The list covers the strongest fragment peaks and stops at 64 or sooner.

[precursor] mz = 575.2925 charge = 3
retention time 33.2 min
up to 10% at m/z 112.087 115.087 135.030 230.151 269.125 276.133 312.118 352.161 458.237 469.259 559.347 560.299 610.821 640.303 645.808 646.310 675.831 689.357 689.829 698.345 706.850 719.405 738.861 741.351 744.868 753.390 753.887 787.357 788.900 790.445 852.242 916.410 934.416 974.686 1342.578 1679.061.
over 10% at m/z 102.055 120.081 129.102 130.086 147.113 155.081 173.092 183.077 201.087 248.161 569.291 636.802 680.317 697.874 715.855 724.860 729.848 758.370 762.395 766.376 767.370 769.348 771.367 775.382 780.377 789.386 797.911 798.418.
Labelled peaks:
* 147.113 = y1
* 248.161 = y2
* 719.405 = y6
* 790.445 = y7
* 469.259 = y8++
* 697.874 = y12++
* 762.395 = y13++
* 797.911 = y14++
* 201.087 = b2
* 787.357 = b7
* 645.808 = b11++
* 738.861 = b13++
* 789.386 = b14++
* 129.102 = y1-H2O
* 130.086 = y1-NH3
* 230.151 = y2-H2O
* 560.299 = y10-H2O++
* 689.357 = y12-NH3++
* 753.390 = y13-H2O++
* 753.887 = y13-NH3++
* 788.900 = y14-H2O++
* 183.077 = b2-H2O
* 312.118 = b3-H2O
* 640.303 = b6-H2O
* 769.348 = b7-H2O
* 916.410 = b8-H2O
* 636.802 = b11-H2O++
* 680.317 = b12-H2O++
* 729.848 = b13-H2O++
* 780.377 = b14-H2O++
* 102.055 = a1
* 173.092 = a2
* 458.237 = internal AETR
* 112.087 = R-NH3 immonium
* 120.081 = F immonium
* 646.310 = b11++ iso1
* 798.418 = y14++ iso1
First choice: EAETRAEFAERSVTK
Probability correct: 99%
Modifications: none
Calculated monoisotopic mass: 1722.8537 Da
Precursor mass error: +1.2 ppm
Bond coverage: 9 of 14
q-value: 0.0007
Species: Mus musculus
Order not fixed by the main ion series: T4-E7, E10-R11, S12-V13

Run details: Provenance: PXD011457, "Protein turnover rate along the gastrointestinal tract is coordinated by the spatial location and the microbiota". The sample comes from Mus musculus. Experimental condition: fraction: SAX fraction pH 11. Protease: trypsin. The fragmentation method was HCD.